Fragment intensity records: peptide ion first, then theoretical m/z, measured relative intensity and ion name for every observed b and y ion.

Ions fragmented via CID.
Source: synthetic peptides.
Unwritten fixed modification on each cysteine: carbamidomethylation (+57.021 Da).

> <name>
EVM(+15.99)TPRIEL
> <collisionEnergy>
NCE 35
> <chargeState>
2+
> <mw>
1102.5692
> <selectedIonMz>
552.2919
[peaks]
229.118 [30] [b2]
261.145 [40] [y2]
374.229 [40] [y3]
376.154 [50] [b3]
438.236 [200] [y7(2+)]
477.201 [180] [b4]
486.745 [180] [b8(2+)]
487.771 [60] [y8(2+)]
530.330 [90] [y4]
627.382 [999] [y5]
728.430 [380] [y6]
730.355 [10] [b6]
843.439 [30] [b7]
875.466 [130] [y7]
972.482 [30] [b8]
$$$$

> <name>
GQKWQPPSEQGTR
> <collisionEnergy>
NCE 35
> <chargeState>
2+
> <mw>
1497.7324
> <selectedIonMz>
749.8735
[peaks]
314.182 [30] [b3]
333.188 [10] [y3]
436.217 [20] [y8(2+)]
455.233 [20] [b8(2+)]
461.247 [50] [y4]
500.262 [110] [b4]
583.783 [30] [b10(2+)]
590.289 [10] [y5]
593.286 [50] [y10(2+)]
612.294 [40] [b11(2+)]
628.320 [330] [b5]
657.333 [120] [y11(2+)]
677.321 [30] [y6]
721.363 [60] [y12(2+)]
725.373 [30] [b6]
774.374 [40] [y7]
871.427 [999] [y8]
999.485 [180] [y9]
1038.500 [30] [b9]
1166.559 [10] [b10]
1185.565 [150] [y10]
1324.628 [20] [b12]
$$$$

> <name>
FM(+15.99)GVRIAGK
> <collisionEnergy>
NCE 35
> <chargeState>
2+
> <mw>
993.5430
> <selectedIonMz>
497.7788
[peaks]
147.113 [20] [y1]
204.134 [130] [y2]
275.171 [90] [y3]
295.111 [150] [b2]
350.727 [50] [y7(2+)]
352.133 [40] [b3]
388.255 [60] [y4]
396.215 [20] [b7(2+)]
424.726 [250] [b8(2+)]
451.201 [30] [b4]
544.357 [140] [y5]
607.302 [70] [b5]
643.425 [50] [y6]
700.446 [999] [y7]
720.386 [100] [b6]
791.423 [270] [b7]
847.482 [30] [y8]
848.445 [210] [b8]
$$$$

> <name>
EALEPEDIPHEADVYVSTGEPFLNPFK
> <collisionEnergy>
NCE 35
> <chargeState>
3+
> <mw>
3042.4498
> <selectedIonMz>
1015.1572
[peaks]
314.171 [10] [b3]
391.234 [100] [y3]
443.214 [70] [b4]
505.277 [80] [y4]
618.361 [20] [y5]
668.351 [20] [y12(2+)]
669.309 [20] [b6]
723.823 [30] [b13(2+)]
749.882 [10] [y13(2+)]
765.429 [20] [y6]
773.357 [30] [b14(2+)]
784.336 [30] [b7]
799.417 [20] [y14(2+)]
854.889 [190] [b15(2+)]
862.482 [789] [y7]
892.449 [10] [y16(2+)]
897.420 [80] [b8]
904.423 [470] [b16(2+)]
947.939 [200] [b17(2+)]
991.525 [230] [y8]
994.473 [30] [b9]
998.463 [190] [b18(2+)]
1026.974 [30] [b19(2+)]
1048.546 [509] [y9]
1074.026 [120] [y19(2+)]
1091.495 [769] [b20(2+)]
1130.568 [80] [y20(2+)]
1131.532 [30] [b10]
1149.594 [200] [y10]
1188.081 [10] [y21(2+)]
1236.626 [470] [y11]
1252.603 [10] [y22(2+)]
1270.097 [300] [b23(2+)]
1301.129 [999] [y23(2+)]
1327.119 [430] [b24(2+)]
1335.694 [150] [y12]
1365.650 [180] [y24(2+)]
1446.638 [20] [b13]
1449.179 [60] [b26(2+)]
1498.758 [50] [y13]
1545.707 [50] [b14]
1597.826 [10] [y14]
1708.770 [20] [b15]
1807.839 [20] [b16]
$$$$

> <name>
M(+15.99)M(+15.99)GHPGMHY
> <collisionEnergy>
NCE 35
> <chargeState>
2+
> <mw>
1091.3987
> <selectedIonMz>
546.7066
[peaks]
182.081 [67] [y1]
295.078 [133] [b2]
319.140 [166] [y2]
371.160 [33] [y6(2+)]
450.181 [33] [y3]
456.170 [999] [b8(2+)]
473.189 [100] [y8(2+)]
489.158 [699] [b4]
507.202 [100] [y4]
586.211 [33] [b5]
604.255 [932] [y5]
741.314 [67] [y6]
774.273 [166] [b7]
798.335 [266] [y7]
911.332 [33] [b8]
$$$$

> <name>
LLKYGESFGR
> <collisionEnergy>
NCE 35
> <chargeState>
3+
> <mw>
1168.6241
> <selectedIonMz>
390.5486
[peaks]
175.119 [20] [y1]
190.108 [20] [y3(2+)]
227.175 [150] [b2]
232.140 [90] [y2]
233.624 [70] [y4(2+)]
288.181 [10] [b5(2+)]
352.703 [100] [b6(2+)]
379.209 [140] [y3]
408.188 [40] [y7(2+)]
466.241 [140] [y4]
469.753 [10] [b8(2+)]
472.235 [999] [y8(2+)]
528.777 [919] [y9(2+)]
704.398 [30] [b6]
815.368 [40] [y7]
$$$$

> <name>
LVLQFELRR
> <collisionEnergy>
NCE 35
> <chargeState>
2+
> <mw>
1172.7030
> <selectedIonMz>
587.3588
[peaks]
175.119 [279] [y1]
213.160 [488] [b2]
287.177 [12] [y4(2+)]
326.244 [128] [b3]
331.220 [46] [y2]
360.711 [58] [y5(2+)]
424.741 [174] [y6(2+)]
444.304 [639] [y3]
454.302 [81] [b4]
481.283 [883] [y7(2+)]
500.303 [35] [b8(2+)]
530.817 [290] [y8(2+)]
573.347 [186] [y4]
601.371 [81] [b5]
720.415 [221] [y5]
730.413 [151] [b6]
843.497 [35] [b7]
848.474 [116] [y6]
961.558 [139] [y7]
999.599 [999] [b8]
$$$$

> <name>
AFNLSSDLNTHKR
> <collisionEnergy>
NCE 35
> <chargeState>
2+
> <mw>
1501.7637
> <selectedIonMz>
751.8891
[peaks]
219.113 [20] [b2]
303.214 [80] [y2]
333.156 [210] [b3]
384.727 [20] [y6(2+)]
440.273 [120] [y3]
442.241 [20] [y7(2+)]
446.240 [90] [b4]
485.757 [40] [y8(2+)]
529.273 [70] [y9(2+)]
533.272 [80] [b5]
541.320 [160] [y4]
585.815 [150] [y10(2+)]
600.786 [20] [b11(2+)]
620.304 [30] [b6]
642.836 [500] [y11(2+)]
655.363 [250] [y5]
664.833 [20] [b12(2+)]
716.371 [180] [y12(2+)]
735.331 [190] [b7]
768.448 [529] [y6]
848.415 [40] [b8]
883.474 [250] [y7]
962.458 [30] [b9]
970.506 [549] [y8]
1057.538 [999] [y9]
1063.505 [30] [b10]
1170.623 [150] [y10]
1200.564 [70] [b11]
1284.666 [70] [y11]
1328.659 [180] [b12]
$$$$

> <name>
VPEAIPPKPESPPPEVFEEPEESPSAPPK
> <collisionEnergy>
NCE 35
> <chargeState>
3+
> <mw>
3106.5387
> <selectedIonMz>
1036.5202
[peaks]
298.674 [20] [y6(2+)]
341.218 [70] [y3]
342.190 [10] [y7(2+)]
397.208 [30] [b4]
412.255 [10] [y4]
510.292 [190] [b5]
519.759 [30] [y10(2+)]
596.340 [40] [y6]
648.801 [10] [y12(2+)]
683.372 [70] [y7]
722.336 [10] [y13(2+)]
771.870 [20] [y14(2+)]
783.414 [20] [b15(2+)]
812.415 [50] [y8]
832.493 [60] [b8]
906.483 [70] [b17(2+)]
929.545 [20] [b9]
933.444 [70] [y17(2+)]
941.457 [40] [y9]
971.004 [150] [b18(2+)]
981.970 [310] [y18(2+)]
1058.588 [10] [b10]
1084.052 [30] [b20(2+)]
1138.534 [20] [y21(2+)]
1145.620 [130] [b11]
1167.553 [190] [y11]
1213.094 [60] [b22(2+)]
1242.673 [20] [b12]
1251.108 [20] [y23(2+)]
1256.610 [20] [b23(2+)]
1296.595 [110] [y12]
1299.634 [999] [y24(2+)]
1305.136 [20] [b24(2+)]
1348.652 [20] [b25(2+)]
1356.176 [20] [y25(2+)]
1384.171 [300] [b26(2+)]
1391.695 [40] [y26(2+)]
1432.698 [30] [b27(2+)]
1443.664 [90] [y13]
1456.216 [20] [y27(2+)]
1542.732 [40] [y14]
1664.889 [10] [b16]
1768.828 [10] [y16]
$$$$

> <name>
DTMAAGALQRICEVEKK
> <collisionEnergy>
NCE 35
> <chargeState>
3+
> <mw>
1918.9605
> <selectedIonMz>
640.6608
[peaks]
217.082 [30] [b2]
275.208 [30] [y2]
348.122 [50] [b3]
396.700 [20] [y6(2+)]
419.159 [70] [b4]
490.197 [70] [b5]
503.319 [20] [y4]
508.253 [30] [b10(2+)]
531.292 [50] [y8(2+)]
547.218 [30] [b6]
564.795 [40] [b11(2+)]
595.322 [130] [y9(2+)]
632.361 [120] [y5]
651.864 [110] [y10(2+)]
687.382 [140] [y11(2+)]
709.332 [20] [b13(2+)]
715.893 [579] [y12(2+)]
731.339 [30] [b8]
751.411 [959] [y13(2+)]
758.866 [30] [b14(2+)]
786.930 [999] [y14(2+)]
792.392 [50] [y6]
823.387 [50] [b15(2+)]
852.450 [649] [y15(2+)]
859.398 [20] [b9]
887.435 [40] [b16(2+)]
905.476 [20] [y7]
$$$$